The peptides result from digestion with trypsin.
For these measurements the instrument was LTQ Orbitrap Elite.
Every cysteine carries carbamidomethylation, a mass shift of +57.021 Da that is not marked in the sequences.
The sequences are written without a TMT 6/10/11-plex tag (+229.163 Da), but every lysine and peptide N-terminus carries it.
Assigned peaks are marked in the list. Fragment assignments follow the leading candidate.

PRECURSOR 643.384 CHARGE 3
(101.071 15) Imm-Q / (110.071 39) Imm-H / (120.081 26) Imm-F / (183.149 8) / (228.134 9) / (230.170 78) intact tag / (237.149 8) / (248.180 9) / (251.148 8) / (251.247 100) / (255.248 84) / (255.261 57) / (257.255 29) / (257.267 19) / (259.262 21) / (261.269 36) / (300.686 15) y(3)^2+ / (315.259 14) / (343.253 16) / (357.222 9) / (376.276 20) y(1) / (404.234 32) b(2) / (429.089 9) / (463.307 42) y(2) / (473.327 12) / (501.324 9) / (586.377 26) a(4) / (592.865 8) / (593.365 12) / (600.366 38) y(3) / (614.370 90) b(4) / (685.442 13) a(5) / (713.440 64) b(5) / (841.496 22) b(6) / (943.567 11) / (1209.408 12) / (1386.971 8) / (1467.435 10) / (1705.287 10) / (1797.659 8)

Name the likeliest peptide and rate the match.
1. SSPLVQFNLLHSK: firm

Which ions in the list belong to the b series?
b2, b4, b5 and b6.